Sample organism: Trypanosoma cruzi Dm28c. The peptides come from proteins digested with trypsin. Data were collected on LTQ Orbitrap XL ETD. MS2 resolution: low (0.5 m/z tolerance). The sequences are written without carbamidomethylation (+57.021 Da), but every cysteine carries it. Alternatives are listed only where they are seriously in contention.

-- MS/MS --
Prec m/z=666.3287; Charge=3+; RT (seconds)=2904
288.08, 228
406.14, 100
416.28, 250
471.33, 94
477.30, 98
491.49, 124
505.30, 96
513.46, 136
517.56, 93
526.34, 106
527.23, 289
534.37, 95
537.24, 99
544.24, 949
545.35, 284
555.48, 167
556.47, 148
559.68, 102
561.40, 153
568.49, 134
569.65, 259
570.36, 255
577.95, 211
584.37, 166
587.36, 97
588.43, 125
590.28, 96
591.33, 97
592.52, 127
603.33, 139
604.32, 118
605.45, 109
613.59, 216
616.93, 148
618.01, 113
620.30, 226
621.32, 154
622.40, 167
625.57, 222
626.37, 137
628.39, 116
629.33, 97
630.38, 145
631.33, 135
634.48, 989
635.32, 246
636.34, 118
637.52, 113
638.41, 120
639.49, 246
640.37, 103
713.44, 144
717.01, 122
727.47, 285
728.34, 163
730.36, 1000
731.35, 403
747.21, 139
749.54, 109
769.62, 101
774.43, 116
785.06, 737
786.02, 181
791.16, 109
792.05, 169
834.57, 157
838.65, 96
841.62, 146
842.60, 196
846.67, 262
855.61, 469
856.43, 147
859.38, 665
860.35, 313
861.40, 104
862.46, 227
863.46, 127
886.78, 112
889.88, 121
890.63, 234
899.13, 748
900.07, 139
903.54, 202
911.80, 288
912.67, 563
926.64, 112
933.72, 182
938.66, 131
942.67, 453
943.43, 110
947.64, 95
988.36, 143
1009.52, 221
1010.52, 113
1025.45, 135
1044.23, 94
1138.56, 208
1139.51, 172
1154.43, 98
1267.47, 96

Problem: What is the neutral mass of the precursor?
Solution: 1995.964 Da [(m/z − 1.00728) × 3].

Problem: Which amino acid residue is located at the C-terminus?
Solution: It is arginine (R).

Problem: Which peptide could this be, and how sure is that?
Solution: ISNLRYDFEEADQQIR
Estimated confidence: 99%

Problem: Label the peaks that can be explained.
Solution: y2 288.08, y3 416.28, b8 2+ 505.30, y4-NH3 527.23, y4 544.24, y4 13C 545.35, y9 2+ 568.49, b5 584.37, b10 2+ 634.48, b12 2+ 727.47, y6 730.36, y6 13C 731.35, y12 2+ 785.06, b14 2+ 855.61, y7 859.38, y7 13C 860.35, b7 862.46, b7 13C 863.46, y14 2+ 899.13, y15 2+ 942.67, y8 988.36, b8 1009.52, b8 13C 1010.52, b9 1138.56, b9 13C 1139.51, b10 1267.47

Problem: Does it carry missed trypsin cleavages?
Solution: 1; cleavage was missed after R5.

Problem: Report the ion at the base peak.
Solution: It is y6 at m/z 730.36: the last 6 residues (ADQQIR), charge 1+.